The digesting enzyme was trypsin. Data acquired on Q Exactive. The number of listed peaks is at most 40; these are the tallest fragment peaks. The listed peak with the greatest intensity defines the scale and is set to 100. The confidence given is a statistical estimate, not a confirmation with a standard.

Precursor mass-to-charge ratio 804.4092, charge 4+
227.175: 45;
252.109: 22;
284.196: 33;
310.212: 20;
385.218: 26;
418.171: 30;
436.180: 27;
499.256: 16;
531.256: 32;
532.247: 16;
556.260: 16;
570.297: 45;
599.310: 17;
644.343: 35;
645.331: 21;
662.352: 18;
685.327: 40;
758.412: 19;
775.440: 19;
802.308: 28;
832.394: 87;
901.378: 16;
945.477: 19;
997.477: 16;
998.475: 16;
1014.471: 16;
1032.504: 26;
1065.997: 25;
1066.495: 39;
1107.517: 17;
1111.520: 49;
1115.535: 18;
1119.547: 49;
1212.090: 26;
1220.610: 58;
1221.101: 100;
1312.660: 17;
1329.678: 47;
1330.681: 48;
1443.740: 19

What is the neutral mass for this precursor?
3213.608 Da = 4 × (m/z − 1.00728).

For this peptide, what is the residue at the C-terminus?
Lysine, symbol K.

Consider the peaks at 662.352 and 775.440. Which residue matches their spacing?
The residue matching the gap of 113.088 is leucine or isoleucine (L/I), residue mass 113.084.

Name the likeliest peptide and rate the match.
{"ILGYNTLPLVSSDFNHNPLSSIFDANHTK": "firm, 99%"}

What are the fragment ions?
1221.101 y22^2+ M+1 | 832.394 y7 | 1220.610 y22^2+ | 1119.547 y10 | 1330.681 y12 M+1 | 1329.678 y12 | 570.297 y5 | 227.175 b2 | 685.327 y6 | 1066.495 y19^2+ M+1 | 644.343 b6-18 | 284.196 b3 | 436.180 internal GYNT | 1032.504 y9 | 1212.090 y22-17^2+ | 385.218 y3 | 1065.997 y19^2+ | 252.109 internal NH | 645.331 b6-17 | 310.212 internal PLV | 1443.740 y13 | 775.440 b7 | 945.477 y8 | 758.412 b7-17 | 662.352 b6 | 1115.535 y20^2+ | 1312.660 y12-17 | 499.256 y4

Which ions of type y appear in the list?
y3, y4, y5, y6, y7, y8, y9, y10, y12, y13, y19, y20 and y22.

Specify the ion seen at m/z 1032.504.
The signal at m/z 1032.504 is annotated y9: the last 9 residues (SIFDANHTK), charge 1+.

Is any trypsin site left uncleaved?
Missed sites: 0.

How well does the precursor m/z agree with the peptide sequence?
Theory gives m/z 804.4096; the error is then -0.6 ppm.